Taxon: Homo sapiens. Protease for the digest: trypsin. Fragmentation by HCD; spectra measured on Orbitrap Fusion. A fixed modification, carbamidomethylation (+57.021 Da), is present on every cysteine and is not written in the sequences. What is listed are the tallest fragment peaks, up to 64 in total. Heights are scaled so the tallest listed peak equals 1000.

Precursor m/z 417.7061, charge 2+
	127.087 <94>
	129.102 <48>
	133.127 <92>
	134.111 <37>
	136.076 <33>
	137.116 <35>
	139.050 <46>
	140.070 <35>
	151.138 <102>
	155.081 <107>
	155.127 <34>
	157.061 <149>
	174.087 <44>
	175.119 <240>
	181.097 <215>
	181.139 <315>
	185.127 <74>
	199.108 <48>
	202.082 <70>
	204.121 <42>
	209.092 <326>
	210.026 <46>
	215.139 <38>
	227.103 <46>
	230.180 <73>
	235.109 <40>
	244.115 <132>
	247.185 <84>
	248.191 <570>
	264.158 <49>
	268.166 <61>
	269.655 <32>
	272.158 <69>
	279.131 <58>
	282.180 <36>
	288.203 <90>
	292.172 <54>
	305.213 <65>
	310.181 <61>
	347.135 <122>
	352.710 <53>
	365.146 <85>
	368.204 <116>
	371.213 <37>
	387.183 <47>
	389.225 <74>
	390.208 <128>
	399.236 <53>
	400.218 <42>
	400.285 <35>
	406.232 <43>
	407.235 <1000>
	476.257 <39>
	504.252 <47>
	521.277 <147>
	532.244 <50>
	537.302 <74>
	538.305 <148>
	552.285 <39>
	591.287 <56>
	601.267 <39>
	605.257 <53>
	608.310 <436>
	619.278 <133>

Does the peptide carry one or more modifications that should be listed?
Yes, the peptide is modified: a heavy SILAC label on R7.

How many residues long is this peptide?
Residues: 7.

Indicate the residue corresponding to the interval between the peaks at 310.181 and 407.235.
The two peaks differ by 97.054; this matches proline (P), residue mass 97.053.

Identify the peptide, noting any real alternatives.
1. EPSNPER[Label:13C(6)] (prob. 0.99)

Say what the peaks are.
y1+ 181.139, y2+ 310.181, y3+ 407.235, y4+ 521.277, y5+ 608.310, b2+ 227.103, y2-H2O+ 292.172, y3-H2O+ 389.225, y3-NH3+ 390.208, y4-NH3+ 504.252, y5-NH3+ 591.287, b2-H2O+ 209.092, a2+ 199.108

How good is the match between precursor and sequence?
Against the calculated m/z of 417.7060, the error is +0.2 ppm.